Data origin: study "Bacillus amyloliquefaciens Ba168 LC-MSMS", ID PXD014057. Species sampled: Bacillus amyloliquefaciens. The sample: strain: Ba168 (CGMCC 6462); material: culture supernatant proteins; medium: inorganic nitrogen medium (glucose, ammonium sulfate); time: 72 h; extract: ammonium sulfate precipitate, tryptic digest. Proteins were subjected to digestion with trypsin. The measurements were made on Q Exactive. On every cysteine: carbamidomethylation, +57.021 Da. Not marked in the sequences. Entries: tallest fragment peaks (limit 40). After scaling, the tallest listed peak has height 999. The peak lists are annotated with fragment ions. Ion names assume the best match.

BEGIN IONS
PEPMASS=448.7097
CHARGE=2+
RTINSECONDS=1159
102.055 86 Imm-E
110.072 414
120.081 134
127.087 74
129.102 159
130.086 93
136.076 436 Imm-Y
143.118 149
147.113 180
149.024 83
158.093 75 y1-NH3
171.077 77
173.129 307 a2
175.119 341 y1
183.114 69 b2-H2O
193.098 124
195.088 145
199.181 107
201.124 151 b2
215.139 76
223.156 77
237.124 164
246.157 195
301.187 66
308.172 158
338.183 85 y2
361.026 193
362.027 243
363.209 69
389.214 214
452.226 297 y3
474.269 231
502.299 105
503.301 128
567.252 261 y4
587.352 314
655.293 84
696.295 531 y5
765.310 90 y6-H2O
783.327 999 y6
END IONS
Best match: LSEDNYR
Probability: 99%
Close rivals: none in contention
PTMs: none | Molecular formula: C37H57N11O15 | Error: +1.4 ppm | Matched intensity: 48% | Taxon: Bacillus amyloliquefaciens | Measured neutral mass: 895.405 Da | Residues whose order the peaks leave open: none